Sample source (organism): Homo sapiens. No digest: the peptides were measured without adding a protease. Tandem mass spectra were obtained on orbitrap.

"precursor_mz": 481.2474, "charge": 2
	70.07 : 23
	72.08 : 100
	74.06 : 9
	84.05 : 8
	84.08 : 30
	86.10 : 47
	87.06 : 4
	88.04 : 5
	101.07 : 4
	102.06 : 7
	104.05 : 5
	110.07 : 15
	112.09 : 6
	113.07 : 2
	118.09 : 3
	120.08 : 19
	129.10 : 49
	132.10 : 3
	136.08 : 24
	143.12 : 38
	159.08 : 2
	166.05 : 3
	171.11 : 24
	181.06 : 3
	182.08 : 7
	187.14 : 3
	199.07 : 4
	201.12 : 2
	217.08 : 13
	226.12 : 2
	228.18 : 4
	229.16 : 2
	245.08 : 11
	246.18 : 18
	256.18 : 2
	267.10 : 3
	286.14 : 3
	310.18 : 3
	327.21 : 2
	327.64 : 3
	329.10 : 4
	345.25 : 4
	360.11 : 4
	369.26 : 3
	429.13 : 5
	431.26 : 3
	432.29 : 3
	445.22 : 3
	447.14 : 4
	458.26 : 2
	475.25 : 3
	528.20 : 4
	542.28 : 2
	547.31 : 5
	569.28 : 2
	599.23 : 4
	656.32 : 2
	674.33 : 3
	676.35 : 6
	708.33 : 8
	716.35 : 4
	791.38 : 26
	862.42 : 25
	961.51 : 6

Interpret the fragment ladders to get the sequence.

The precursor at m/z 481.2474 with charge 2+ has a neutral mass of 960.480 Da.

Reading the y ions from the C-terminus, with water plus a proton (19.018) as the start:
y1 118.09: +99.07 = V
y2 246.18: +128.09 = K
y3 345.25: +99.07 = V
y4 432.29: +87.04 = S
y5 547.31: +115.02 = D
y6 676.35: +129.04 = E
y7 791.38: +115.03 = D
y8 862.42: +71.04 = A
End of the y ladder to MH+: 99.07 = V

b ions, from the N-terminus, starting at a proton (1.007):
b2 171.11: +170.10 = a gap that may be A + V, or G + L/I (this step gives no order)
b3 286.14: +115.03 = D

Calculated mass 960.476 Da; matched peptide VADEDSVKV.

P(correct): 0.99
Annotation: 72.08 is immonium V | 84.05 is immonium E-H2O | 84.08 is immonium K-NH3 | 88.04 is immonium D | 102.06 is immonium E | 118.09 is y1 | 143.12 is a2 | 171.11 is b2 | 217.08 is DE-CO internal | 229.16 is y2-NH3 | 245.08 is DE internal | 246.18 is y2 | 286.14 is b3 | 345.25 is y3 | 360.11 is DED internal | 432.29 is y4 | 447.14 is DEDS internal | 547.31 is y5 | 599.23 is b6-H2O | 676.35 is y6 | 791.38 is y7 | 862.42 is y8